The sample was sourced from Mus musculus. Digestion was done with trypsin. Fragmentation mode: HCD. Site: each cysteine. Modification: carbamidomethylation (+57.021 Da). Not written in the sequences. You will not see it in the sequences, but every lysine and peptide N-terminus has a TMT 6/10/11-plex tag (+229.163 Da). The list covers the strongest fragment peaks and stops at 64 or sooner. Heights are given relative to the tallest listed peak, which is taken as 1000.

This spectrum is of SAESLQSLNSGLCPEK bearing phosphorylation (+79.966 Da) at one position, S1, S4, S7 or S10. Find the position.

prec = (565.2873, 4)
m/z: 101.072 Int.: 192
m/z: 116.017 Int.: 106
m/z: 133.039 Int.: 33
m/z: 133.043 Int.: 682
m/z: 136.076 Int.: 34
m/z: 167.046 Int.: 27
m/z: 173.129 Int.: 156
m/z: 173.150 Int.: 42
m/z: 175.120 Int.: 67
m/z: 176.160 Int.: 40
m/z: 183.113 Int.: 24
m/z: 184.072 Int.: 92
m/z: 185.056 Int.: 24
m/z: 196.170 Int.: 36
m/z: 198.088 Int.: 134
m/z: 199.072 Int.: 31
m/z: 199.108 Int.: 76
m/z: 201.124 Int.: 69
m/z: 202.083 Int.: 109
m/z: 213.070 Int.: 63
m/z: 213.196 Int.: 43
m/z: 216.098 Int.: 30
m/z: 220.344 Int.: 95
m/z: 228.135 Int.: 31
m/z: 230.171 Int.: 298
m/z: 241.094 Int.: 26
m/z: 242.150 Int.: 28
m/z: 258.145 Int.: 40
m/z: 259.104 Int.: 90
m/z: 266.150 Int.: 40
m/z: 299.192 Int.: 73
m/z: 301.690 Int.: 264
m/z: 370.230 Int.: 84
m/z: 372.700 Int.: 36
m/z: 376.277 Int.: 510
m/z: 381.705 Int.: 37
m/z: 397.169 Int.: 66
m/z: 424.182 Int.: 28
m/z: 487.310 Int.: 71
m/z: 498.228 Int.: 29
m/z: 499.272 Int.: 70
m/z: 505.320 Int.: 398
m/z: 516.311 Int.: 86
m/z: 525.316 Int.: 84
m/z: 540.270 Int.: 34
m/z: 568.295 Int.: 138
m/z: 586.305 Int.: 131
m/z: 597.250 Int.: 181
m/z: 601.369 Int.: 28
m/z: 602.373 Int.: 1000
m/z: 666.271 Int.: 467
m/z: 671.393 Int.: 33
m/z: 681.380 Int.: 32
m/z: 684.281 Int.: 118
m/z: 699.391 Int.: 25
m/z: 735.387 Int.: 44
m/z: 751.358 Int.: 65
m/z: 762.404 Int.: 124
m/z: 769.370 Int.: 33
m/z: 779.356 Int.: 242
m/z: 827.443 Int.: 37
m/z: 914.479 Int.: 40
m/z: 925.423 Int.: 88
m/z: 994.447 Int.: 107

The modification must be on S1, not on S4, to fit b1 at 397.169 and b3 at 597.250. The observation of b3 at 597.250, b4 at 684.281 and b6 at 925.423 is consistent with S1 and inconsistent with S7. b3 at 597.250, b4 at 684.281 and b6 at 925.423 can be matched with the modification on S1, but not with it on S10. The modified residue is S1: S(ph)AESLQSLNSGLCPEK.

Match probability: 99%
Fragment assignments: 101.072 imm(Q); 133.043 imm(C(cam)); 173.129 internal SL-CO; 183.113 internal SL-H2O; 184.072 internal NS-H2O; 198.088 internal QS-H2O; 201.124 internal SL; 202.083 internal NS; 216.098 internal QS; 228.135 internal LN; 230.171 whole tag; 241.094 internal NSG-H2O; 242.150 internal LQ; 258.145 internal SGL; 259.104 internal NSG; 301.690 y3(2+); 370.230 b2-H3PO4; 372.700 y4-H2O(2+); 376.277 y1; 381.705 y4(2+); 397.169 b1; 487.310 y2-H2O; 499.272 b3-H3PO4; 505.320 y2; 586.305 b4-H3PO4; 597.250 b3; 602.373 y3; 666.271 b4-H2O; 684.281 b4; 699.391 b5-H3PO4; 762.404 y4; 779.356 b5-H2O; 827.443 b6-H3PO4; 914.479 b7-H3PO4; 925.423 b6; 994.447 b7-H2O